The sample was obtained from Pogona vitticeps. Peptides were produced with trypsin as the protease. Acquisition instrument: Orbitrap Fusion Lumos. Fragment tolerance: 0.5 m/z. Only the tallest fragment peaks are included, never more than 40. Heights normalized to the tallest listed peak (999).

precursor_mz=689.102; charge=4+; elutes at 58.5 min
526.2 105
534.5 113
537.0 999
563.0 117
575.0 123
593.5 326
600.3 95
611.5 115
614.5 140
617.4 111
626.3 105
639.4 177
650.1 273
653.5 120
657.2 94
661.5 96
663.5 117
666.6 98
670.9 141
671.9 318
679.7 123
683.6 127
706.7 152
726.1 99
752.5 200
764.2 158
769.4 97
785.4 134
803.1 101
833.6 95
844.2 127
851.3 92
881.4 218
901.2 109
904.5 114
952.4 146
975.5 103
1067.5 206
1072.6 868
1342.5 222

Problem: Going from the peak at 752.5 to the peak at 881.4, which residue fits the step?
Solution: That is a gap of 128.9, so it matches glutamate (E) (residue mass 129.0).

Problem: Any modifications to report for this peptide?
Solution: Yes (carbamidomethylation on C3 and carbamidomethylation on C10).

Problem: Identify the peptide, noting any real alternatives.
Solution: LDC[Carbamidomethyl]HILEADC[Carbamidomethyl]DILIPAASEKQLTK [99%]

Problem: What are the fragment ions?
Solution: y5 = 617.4 | y7 +SE = 833.6 | y8 +A = 904.5 | y9 +A = 975.5 | y10 +P = 1072.6 | y10++ = 537.0 | y11++ +I = 593.5 | y12++ +L = 650.1 | y13++ +I = 706.7 | y14++ +D = 764.2 | y15++ +C[Carbamidomethyl] = 844.2 | y15+++ = 563.0 | b4 = 526.2 | b5 +I = 639.4 | b6 +L = 752.5 | b7 +E = 881.4 | b8 +A = 952.4 | b9 +D = 1067.5 | b9++ = 534.5 | b10++ +C[Carbamidomethyl] = 614.5 | b11 +D = 1342.5 | b11++ = 671.9

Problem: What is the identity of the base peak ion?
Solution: The peak at m/z 537.0 is y10++: the last 10 residues (PAASEKQLTK), charge 2+.

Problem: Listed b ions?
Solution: b4, b5, b6, b7, b8, b9, b10 and b11.

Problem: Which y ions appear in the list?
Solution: y5, y7, y8, y9, y10, y11, y12, y13, y14 and y15.